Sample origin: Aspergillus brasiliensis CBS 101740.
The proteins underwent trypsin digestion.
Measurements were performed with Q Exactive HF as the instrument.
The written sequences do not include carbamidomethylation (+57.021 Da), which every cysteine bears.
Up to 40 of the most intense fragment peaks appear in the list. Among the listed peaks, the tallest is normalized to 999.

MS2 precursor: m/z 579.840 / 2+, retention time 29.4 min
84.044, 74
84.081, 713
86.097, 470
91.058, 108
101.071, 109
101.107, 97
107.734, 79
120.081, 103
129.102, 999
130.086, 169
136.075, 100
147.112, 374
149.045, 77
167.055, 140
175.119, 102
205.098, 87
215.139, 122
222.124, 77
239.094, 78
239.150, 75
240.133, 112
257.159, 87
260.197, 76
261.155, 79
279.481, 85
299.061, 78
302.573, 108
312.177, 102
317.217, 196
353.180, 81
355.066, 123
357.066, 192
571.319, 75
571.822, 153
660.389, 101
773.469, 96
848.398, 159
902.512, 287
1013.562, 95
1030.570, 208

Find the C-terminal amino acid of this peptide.
K, lysine.

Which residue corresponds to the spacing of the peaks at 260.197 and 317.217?
Here the gap is 57.020, a match for glycine (G) with its residue mass of 57.021.

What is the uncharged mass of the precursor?
1157.665 Da. Working: subtract the proton mass 1.00728 from the m/z, then multiply by 2.

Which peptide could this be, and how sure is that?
{"KQELTLEGIK": 0.99}

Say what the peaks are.
immonium E-H2O: 84.044
immonium K-NH3: 84.081
immonium L/I: 86.097
immonium Q: 101.071
a1+: 101.107
y1-H2O+: 129.102
y1-NH3+: 130.086
y1+: 147.112
b2-H2O+: 239.150
b2-NH3+: 240.133
b2+: 257.159
y2+: 260.197
y3+: 317.217
parent-NH3++: 571.319
y6+: 660.389
y7+: 773.469
y8+: 902.512
y9+: 1030.570

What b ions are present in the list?
b2.

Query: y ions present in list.
y1, y2, y3, y6, y7, y8 and y9.